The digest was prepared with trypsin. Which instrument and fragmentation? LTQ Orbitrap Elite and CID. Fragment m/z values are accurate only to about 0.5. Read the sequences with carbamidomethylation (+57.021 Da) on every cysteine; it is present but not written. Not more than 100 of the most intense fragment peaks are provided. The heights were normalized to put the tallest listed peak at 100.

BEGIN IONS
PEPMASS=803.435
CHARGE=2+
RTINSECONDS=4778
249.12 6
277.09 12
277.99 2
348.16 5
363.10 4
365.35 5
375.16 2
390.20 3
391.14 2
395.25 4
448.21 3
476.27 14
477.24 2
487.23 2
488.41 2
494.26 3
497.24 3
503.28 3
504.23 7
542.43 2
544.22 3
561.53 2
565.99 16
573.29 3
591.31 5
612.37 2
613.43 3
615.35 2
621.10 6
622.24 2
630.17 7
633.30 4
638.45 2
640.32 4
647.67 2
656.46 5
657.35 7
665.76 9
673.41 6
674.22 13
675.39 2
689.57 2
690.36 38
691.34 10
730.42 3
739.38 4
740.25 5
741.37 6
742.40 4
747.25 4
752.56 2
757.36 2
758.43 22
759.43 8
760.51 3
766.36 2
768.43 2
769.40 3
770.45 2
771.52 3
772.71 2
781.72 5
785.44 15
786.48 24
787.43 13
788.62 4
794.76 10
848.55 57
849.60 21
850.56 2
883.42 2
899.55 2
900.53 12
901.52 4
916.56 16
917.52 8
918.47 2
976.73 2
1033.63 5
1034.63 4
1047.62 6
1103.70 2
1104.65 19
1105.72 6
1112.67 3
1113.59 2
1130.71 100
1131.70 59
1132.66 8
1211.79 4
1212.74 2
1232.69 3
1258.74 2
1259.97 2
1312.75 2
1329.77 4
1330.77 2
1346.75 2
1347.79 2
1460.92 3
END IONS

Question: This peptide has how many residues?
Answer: Its length is 15 residues.

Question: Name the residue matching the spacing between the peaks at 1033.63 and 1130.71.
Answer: The peaks are 97.08 apart, matching proline (P) with residue mass 97.05.

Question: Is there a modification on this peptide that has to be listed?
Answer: The answer is no.

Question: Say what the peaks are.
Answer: y3 +TFK at 395.25 | y4 +V at 494.26 | y8 at 848.55 | y10 +GQ at 1033.63 | y11 +P at 1130.71 | y11^2+ at 565.99 | y12 +Q at 1258.74 | y13 +A at 1329.77 | y13^2+ at 665.76 | b2 +IY at 277.09 | b3 +A at 348.16 | b4 +Q at 476.27 | b5 +P at 573.29 | b7 +GQ at 758.43 | b12 at 1211.79 | b6-18 at 612.37 | b6-17 at 613.43 | b7-17 at 741.37 | a2 at 249.12 | a4 at 448.21 | a7 at 730.42 | parent-18^2+ at 794.76 | b7-17 iso1 at 742.40 | b7 iso1 at 759.43 | y8 iso1 at 849.60 | y10 iso1 at 1034.63 | y11 iso1 at 1131.70 | b12 iso1 at 1212.74 | y13 iso1 at 1330.77

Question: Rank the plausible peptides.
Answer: IYAQPGQPGSLVTFK
How sure: 0.99

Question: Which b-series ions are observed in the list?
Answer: b2, b3, b4, b5, b7 and b12.

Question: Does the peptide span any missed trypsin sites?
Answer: None present.

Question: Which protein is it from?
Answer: Putative aldehyde dehydrogenase AldA (HNR31_001308, A0A7W0BY09), residues 2 to 16.

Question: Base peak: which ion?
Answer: The ion y11 gives the peak at m/z 1130.71; it corresponds to the last 11 residues (PGQPGSLVTFK), charge 1+.